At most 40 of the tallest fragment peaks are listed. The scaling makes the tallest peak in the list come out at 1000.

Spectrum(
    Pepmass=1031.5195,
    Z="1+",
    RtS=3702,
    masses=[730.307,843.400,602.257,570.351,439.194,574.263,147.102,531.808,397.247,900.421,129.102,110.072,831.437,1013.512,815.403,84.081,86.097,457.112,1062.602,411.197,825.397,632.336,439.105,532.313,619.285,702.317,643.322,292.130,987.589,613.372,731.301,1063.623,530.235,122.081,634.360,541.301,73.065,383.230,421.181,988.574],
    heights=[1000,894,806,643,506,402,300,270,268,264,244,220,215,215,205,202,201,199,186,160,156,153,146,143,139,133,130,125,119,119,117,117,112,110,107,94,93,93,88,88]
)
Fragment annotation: 831.437: y7; 439.194: b4; 602.257: b5 +Y; 843.400: b7 +QL; 900.421: b8 +G; 421.181: b4-H2O; 411.197: a4; 574.263: a5; 815.403: a7; 1013.512: parent-H2O; 292.130: internal YQ; 530.235: internal THYQ; 86.097: L/I immonium; 110.072: H immonium
First choice: AETHYQLGL, firm
Formula: C46H70N12O15
Theoretical neutral mass: 1030.5084 Da
Explained intensity: 45%
Bond coverage: 5 of 8
Organism: Homo sapiens
Neutral mass: 1030.512 Da

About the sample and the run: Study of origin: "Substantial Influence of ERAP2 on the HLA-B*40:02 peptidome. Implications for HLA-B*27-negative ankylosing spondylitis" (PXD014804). Biological source: Homo sapiens. Experimental condition: strain: HMy2.C1R transfected with HLA-B*40:02; material: B lymphoblastoid cells; extract: HLA class I-bound peptides (W6/32 immunoaffinity, acid elution). These peptides were analyzed without prior protease digestion. Note that the data were acquired on Q Exactive with HCD fragmentation.